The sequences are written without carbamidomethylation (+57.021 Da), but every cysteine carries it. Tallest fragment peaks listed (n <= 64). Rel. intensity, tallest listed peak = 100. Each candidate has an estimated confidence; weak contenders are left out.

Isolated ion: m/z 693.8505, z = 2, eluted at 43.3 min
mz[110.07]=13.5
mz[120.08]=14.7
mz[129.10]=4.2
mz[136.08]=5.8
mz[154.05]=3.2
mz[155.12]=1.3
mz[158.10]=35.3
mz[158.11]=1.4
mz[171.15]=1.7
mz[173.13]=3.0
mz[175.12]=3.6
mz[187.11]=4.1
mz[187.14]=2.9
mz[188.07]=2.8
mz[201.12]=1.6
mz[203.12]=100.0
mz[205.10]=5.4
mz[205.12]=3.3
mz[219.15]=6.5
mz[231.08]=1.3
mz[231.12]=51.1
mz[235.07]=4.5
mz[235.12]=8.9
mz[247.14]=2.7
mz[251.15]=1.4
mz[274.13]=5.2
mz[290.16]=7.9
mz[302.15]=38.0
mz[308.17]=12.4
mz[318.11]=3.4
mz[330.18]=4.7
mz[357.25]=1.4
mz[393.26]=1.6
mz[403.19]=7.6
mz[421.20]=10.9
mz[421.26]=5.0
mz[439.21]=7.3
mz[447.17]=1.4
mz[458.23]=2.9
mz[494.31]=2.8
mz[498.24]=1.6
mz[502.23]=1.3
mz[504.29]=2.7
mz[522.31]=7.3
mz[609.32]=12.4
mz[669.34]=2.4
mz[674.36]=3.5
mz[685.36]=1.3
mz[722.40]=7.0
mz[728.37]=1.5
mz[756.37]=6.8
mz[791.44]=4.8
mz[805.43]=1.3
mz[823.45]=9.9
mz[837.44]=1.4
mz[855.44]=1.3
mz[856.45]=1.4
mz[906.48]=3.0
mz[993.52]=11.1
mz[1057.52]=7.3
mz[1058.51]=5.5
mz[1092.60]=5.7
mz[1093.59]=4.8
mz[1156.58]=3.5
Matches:
1. MVVSM(+15.99)TLGLHPW, 99%
PTMs: oxidation on M5
Molecular formula: C63H99N15O16S2
Theoretical neutral mass: 1385.6836 Da
Error: +2.1 ppm
Intensity explained: 64%
Cleavages seen: 8 of 11
Organism: Homo sapiens
Observed mass: 1385.686 Da
Residues the ladder does not order: M1-V2, S4-M5, G8-L9
What each peak is:
* 110.07 = H immonium
* 187.11 = internal VS
* 203.12 = a2
* 205.10 = y1
* 231.12 = b2
* 235.07 = internal SM(+15.99)
* 235.12 = internal HP
* 251.15 = internal LH
* 302.15 = y2
* 308.17 = internal GLH
* 330.18 = b3
* 421.20 = y3-H2O
* 421.26 = internal LGLH
* 439.21 = y3
* 609.32 = y5
* 722.40 = y6
* 805.43 = y7-H2O
* 823.45 = y7
* 906.48 = y8-CH4SO
* 993.52 = y9-CH4SO
* 1057.52 = y9
* 1156.58 = y10

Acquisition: Sample from Homo sapiens. MS2 fragmentation method: HCD.